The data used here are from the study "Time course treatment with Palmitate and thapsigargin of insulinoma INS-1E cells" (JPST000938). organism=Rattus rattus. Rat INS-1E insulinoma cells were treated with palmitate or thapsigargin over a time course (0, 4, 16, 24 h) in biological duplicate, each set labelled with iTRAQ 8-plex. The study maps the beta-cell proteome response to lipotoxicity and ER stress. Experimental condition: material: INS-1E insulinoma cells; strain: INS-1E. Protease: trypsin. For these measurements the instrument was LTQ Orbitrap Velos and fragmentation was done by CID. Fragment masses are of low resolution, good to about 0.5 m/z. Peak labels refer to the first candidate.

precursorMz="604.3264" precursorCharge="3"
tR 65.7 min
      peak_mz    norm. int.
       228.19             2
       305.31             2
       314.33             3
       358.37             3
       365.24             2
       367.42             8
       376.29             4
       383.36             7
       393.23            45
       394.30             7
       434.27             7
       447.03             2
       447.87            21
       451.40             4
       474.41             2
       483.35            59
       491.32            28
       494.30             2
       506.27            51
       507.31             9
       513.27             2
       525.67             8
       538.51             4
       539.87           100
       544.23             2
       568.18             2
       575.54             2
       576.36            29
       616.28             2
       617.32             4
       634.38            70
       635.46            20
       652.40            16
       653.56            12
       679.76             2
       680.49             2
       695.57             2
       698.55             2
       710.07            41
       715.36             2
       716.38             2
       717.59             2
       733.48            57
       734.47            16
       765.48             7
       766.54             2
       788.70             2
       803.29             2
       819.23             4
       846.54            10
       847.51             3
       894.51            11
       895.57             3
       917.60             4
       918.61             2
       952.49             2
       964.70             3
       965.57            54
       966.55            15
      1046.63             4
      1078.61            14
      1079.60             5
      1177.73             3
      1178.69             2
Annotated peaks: y2 (393.23); y3 (506.27); y4 (634.38); y5 (733.48); y5^2 (367.42); y6 (846.54); y7 (917.60); y8 (1046.63); b1 (434.27); b3 (652.40); b4 (765.48); b5 (894.51); b5^2 (447.87); b6 (965.57); b6^2 (483.35); b7 (1078.61); b7^2 (539.87); b8 (1177.73); b10^2 (710.07); y2-17 (376.29); y4-17 (617.32); b6-18^2 (474.41); y2+i (394.30); y3+i (507.31); y4+i (635.46); y5+i (734.47); b4+i (766.54); y6+i (847.51); b5+i (895.57); y7+i (918.61); b6+i (966.55); b7+i (1079.60); b8+i (1178.69)
Proposed peptide: (itraq8)-EM(ox)ALEAIVQLW(diox)R
Certainty: highly likely, 90%
Could also be: -
Protein match: Golgi brefeldin A resistant guanine nucleotide exchange factor 1 (Gbf1, F1M8X9) | Residues: 520-531 | Neutral mass: 1809.957 Da